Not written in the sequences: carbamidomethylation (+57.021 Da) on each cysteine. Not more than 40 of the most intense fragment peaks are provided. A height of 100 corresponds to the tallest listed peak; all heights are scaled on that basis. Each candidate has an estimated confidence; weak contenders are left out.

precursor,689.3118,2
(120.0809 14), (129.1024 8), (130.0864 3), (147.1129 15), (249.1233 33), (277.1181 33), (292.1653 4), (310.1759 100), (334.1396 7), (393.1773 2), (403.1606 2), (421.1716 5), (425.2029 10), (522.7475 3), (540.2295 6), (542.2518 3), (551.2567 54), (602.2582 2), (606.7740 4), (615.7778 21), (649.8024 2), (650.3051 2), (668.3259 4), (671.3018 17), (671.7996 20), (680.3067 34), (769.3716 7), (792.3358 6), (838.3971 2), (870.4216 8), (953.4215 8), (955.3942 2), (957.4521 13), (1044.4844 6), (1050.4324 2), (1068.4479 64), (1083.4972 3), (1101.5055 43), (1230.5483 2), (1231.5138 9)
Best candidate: FEGSSTTKDDYK (99%)
Monoisotopic mass: 1376.6096 Da | Intensity explained: 91% | Backbone bonds with an ion: 11 of 11 | Observed mass: 1376.609 Da
Peak identities:
310.1759,y2
1068.4479,b10
551.2567,y10(2+)
1101.5055,y10
680.3067,prec-H2O(2+)
249.1233,a2
277.1181,b2
615.7778,y11(2+)
147.1129,y1
120.0809,F immonium
957.4521,y8
425.2029,y3
1231.5138,b11
870.4216,y7
129.1024,y1-H2O
953.4215,b9
334.1396,b3
769.3716,y6
540.2295,y4
1044.4844,y9
421.1716,b4
606.7740,y11-H2O(2+)
292.1653,y2-H2O
668.3259,y5
1083.4972,y10-H2O
130.0864,y1-NH3
542.2518,y10-H2O(2+)
522.7475,y9(2+)
1230.5483,y11
403.1606,b4-H2O
1050.4324,b10-H2O
838.3971,b8
393.1773,a4

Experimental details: Which fragmentation method? HCD. Material: synthetic peptides.